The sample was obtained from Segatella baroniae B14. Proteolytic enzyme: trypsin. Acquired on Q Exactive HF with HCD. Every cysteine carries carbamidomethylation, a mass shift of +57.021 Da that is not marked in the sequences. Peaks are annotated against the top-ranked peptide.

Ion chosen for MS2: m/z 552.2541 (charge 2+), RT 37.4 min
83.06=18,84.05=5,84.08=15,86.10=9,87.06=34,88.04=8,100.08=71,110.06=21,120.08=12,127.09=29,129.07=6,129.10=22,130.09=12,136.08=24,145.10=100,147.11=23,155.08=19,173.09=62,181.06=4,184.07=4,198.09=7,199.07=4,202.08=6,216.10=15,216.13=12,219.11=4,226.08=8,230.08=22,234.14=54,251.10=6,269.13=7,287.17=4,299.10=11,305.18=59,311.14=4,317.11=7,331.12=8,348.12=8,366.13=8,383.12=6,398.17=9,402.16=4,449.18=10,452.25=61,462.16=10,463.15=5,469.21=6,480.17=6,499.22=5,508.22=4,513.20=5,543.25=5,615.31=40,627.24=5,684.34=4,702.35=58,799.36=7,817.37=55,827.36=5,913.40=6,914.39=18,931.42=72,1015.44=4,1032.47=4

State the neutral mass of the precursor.
It is 1102.494 Da, since (m/z − 1.00728) × 2 gives that value.

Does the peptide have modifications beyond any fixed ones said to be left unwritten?
No, there is none to report.

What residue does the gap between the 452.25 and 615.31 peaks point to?
The spacing of 163.06 matches tyrosine (Y), whose residue mass is 163.06.

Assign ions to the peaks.
147.11	y1 +K
234.14	y2 +S
305.18	y3 +A
452.25	y4 +F
615.31	y5 +Y
702.35	y6 +S
817.37	y7 +D
931.42	y8 +N
1032.47	y9 +T
173.09	b2 +AT
402.16	b4 +ND
129.10	y1-H2O
130.09	y1-NH3
216.13	y2-H2O
287.17	y3-H2O
684.34	y6-H2O
799.36	y7-H2O
913.40	y8-H2O
914.39	y8-NH3
1015.44	y9-NH3
508.22	y9-NH3 2+
155.08	b2-H2O
269.13	b3-H2O
145.10	a2
543.25	precursor-H2O 2+
198.09	internal TN-H2O
202.08	internal ND-CO
216.10	internal TN
219.11	internal FA
230.08	internal ND
251.10	internal SY
299.10	internal NDS-H2O
311.14	internal YF
317.11	internal NDS
331.12	internal TND
348.12	internal DSY-H2O
366.13	internal DSY
398.17	internal SYF
469.21	internal SYFA
480.17	internal NDSY
513.20	internal DSYF
84.08	Imm-K-NH3
87.06	Imm-N
88.04	Imm-D
120.08	Imm-F
136.08	Imm-Y

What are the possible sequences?
ATNDSYFASK
Confidence: near certain, 99%

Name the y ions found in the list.
y1, y2, y3, y4, y5, y6, y7, y8 and y9.

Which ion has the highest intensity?
The ion a2 accounts for m/z 145.10: the first 2 residues (AT), charge 1+, minus CO.